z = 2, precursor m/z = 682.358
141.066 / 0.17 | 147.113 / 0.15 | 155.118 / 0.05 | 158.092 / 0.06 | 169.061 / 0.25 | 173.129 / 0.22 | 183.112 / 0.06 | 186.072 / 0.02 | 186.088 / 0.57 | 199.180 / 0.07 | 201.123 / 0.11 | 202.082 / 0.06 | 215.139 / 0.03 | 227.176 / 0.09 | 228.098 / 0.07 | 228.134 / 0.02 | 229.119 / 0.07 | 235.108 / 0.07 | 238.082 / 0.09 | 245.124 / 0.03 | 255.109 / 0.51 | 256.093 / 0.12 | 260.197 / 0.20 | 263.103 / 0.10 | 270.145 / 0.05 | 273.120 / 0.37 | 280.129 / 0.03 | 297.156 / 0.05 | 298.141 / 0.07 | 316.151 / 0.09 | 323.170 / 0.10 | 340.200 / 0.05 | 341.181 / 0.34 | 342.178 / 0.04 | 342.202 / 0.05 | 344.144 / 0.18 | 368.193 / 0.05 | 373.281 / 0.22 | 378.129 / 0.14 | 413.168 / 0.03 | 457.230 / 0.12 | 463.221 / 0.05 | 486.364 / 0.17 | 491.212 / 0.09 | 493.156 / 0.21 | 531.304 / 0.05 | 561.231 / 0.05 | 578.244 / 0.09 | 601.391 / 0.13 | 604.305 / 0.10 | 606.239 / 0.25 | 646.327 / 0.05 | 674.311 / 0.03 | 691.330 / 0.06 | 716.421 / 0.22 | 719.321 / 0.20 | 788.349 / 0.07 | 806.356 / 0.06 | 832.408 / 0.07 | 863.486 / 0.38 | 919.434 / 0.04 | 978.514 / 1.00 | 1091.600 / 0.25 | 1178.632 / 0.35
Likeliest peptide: ANSLDFDDLLLK
ID confidence: 99%
Molecular formula: C61H98N14O21; Matched intensity: 75%; Bonds covered: 10 of 11; Observed mass: 1362.701 Da
Ion assignments:
y1: 147.113
a2: 158.092
b2-NH3: 169.061
int. SL-CO: 173.129
int. SL-H2O: 183.112
b2: 186.088
int. LL-CO: 199.180
int. SL: 201.123
int. NS: 202.082
int. LL: 227.176
int. LD: 229.119
int. DF-CO: 235.108
a3: 245.124
b3-H2O: 255.109
b3-NH3: 256.093
y2: 260.197
int. DF: 263.103
b3: 273.120
int. SLD-H2O: 298.141
int. SLD: 316.151
int. DLL: 342.202
int. DDL: 344.144
b4-H2O: 368.193
y3: 373.281
int. DFD: 378.129
int. DDLL: 457.230
int. SLDF: 463.221
y4: 486.364
int. LDFD: 491.212
int. DFDD: 493.156
y5: 601.391
y6: 716.421
y7: 863.486
y8: 978.514
y9: 1091.600
y10: 1178.632

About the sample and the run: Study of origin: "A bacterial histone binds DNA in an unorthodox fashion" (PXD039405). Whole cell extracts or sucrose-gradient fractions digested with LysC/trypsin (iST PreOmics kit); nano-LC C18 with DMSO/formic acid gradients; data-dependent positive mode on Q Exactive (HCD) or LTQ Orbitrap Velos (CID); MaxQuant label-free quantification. The sample: organism: Bdellovibrio bacteriovorus; material: cells; extract: whole cell extract; method: Q Exactive, HCD, 120 min gradient. Proteins were cut into peptides with trypsin. The experiment used HCD for fragmentation.